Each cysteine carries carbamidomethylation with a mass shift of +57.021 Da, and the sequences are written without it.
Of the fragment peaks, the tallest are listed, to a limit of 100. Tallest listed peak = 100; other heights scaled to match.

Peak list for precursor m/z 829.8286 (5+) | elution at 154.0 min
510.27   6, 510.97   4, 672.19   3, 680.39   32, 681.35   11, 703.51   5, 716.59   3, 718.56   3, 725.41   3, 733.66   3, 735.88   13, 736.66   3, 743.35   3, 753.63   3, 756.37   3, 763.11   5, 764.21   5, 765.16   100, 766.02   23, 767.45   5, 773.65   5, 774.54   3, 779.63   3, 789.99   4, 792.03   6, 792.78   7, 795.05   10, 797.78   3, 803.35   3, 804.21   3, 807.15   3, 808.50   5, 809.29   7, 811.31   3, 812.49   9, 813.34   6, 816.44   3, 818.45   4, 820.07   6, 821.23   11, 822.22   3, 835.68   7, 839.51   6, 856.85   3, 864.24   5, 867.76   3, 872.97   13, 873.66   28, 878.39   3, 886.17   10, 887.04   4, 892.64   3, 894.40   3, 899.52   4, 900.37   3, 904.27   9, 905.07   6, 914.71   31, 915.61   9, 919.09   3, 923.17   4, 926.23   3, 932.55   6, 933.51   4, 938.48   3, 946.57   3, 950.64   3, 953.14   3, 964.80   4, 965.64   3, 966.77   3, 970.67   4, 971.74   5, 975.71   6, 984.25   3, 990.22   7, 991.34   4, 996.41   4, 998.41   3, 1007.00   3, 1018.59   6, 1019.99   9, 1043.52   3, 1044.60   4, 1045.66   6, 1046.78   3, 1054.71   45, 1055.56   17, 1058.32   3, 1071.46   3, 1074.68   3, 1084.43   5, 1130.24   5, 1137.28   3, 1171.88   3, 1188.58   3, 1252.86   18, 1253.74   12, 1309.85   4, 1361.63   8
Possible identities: {"TFGDGLVHSSHIDVLVEGDEPLGEIPPPSLTPEIHEIAK": "90%"}
Calculated monoisotopic mass: 4144.1005 Da | Precursor error: +1.5 ppm | Explained intensity: 36% | Bond coverage: 6 of 38
Annotated peaks: 765.16 = y14++, 886.17 = y16++, 1019.99 = y19++, 680.39 = y19+++, 904.27 = b17++, 1054.71 = b20++, 735.88 = b21+++, 1252.86 = b24++, 914.71 = y17++ or b9

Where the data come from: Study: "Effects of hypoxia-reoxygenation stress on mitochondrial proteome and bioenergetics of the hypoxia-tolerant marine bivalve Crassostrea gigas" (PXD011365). The biological source of the sample is Magallana gigas. Sample conditions: material: gill mitochondria; extract: phosphoprotein-enriched mitochondrial proteins. The peptides come from proteins digested with trypsin. Fragmented using CID. The fragment scans are low resolution (about ±0.5 m/z).